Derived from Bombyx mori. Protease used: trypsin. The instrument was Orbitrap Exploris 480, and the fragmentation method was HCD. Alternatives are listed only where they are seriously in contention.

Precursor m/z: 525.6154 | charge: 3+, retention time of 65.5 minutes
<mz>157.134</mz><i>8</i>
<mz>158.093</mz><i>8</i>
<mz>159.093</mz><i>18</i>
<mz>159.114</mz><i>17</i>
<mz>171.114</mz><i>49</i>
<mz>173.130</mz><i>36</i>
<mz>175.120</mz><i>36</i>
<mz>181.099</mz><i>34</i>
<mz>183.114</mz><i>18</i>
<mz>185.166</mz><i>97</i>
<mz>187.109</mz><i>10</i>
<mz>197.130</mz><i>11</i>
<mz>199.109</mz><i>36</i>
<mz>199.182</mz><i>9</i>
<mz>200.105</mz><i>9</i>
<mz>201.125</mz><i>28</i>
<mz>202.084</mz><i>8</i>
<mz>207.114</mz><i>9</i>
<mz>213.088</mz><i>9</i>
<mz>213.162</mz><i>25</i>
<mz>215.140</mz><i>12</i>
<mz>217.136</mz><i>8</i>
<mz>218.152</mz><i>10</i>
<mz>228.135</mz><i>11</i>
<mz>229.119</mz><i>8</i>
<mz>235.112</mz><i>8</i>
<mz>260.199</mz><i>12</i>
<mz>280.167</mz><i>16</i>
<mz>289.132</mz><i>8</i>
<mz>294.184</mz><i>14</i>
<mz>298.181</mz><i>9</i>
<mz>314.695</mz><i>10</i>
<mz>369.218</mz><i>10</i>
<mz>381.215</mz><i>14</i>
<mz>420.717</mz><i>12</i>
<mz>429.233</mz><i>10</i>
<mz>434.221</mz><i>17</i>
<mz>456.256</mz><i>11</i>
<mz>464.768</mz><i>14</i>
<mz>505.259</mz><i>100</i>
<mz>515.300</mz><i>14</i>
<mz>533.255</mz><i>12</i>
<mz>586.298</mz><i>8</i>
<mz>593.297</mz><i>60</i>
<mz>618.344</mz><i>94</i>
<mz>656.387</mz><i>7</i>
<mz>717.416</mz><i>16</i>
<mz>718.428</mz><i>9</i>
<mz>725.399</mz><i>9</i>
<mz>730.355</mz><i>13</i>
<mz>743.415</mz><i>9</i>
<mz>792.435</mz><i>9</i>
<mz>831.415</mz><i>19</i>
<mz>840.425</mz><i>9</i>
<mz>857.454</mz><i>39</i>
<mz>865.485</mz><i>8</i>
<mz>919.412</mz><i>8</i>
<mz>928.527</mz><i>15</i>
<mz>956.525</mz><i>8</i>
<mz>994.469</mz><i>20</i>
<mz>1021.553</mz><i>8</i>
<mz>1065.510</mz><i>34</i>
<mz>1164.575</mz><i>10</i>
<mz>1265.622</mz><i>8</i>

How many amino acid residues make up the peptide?
Residue count: 14.

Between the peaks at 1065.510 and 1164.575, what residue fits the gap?
The spacing comes out at 99.065. That corresponds to valine (V), residue mass 99.068.

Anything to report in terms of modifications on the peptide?
Negative.

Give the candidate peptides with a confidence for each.
VIPTVAYTHPDYAK 99%

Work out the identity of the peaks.
- 218.15: y2
- 381.22: y3
- 593.30: y5
- 730.36: y6
- 831.42: y7
- 994.47: y8
- 1065.51: y9
- 533.26: y9++
- 1164.58: y10
- 1265.62: y11
- 213.16: b2
- 201.13: y2-NH3
- 185.17: a2
- 369.22: int. PTVA
Likely also present: KREELSNVLAQMR [z=3] - y1 175.12, y3 434.22, y4 505.26, y5 618.34, y6 717.42, b7 857.45, b8 956.53